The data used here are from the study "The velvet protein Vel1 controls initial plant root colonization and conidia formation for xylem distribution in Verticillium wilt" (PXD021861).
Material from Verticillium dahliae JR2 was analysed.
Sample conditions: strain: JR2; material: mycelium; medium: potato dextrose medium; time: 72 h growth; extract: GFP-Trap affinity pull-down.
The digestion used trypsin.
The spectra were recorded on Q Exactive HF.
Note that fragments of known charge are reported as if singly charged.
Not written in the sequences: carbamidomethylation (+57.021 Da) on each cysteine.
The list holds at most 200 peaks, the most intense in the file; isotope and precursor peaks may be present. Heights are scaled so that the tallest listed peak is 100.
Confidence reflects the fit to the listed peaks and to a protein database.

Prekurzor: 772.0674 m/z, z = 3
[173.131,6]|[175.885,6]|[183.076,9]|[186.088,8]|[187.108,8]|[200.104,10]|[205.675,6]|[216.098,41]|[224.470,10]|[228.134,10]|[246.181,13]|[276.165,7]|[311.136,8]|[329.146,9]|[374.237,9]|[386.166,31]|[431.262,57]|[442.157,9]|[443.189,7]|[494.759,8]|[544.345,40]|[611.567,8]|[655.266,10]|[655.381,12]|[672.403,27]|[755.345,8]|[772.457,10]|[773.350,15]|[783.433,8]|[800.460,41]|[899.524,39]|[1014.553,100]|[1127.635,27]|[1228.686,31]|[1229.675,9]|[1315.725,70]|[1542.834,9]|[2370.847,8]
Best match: (+42.01)-ASQGGETVNLSTLDVQQLGQVK (prob. 0.99)
PTMs: acetylation on the N-terminus | Formula: C97H164N28O37 | Calculated mass: 2313.1812 Da | Precursor mass error: -0.4 ppm | Share of listed intensity explained: 83% | Neutral mass: 2313.180 Da
Fragment matches:
b2-H2O 183.076
int. QG 186.088
int. SQ 216.098
int. NL 228.134
y2 246.181
b3-H2O 311.136
b3 329.146
y3 374.237
b4 386.166
y4 431.262
b5 443.189
y5 544.345
b7-H2O 655.266
y6-NH3 655.381
y6 672.403
y7-NH3 783.433
y7 800.460
y8 899.524
y9 1014.553
y10 1127.635
y11 1228.686
y12 1315.725
y14 1542.834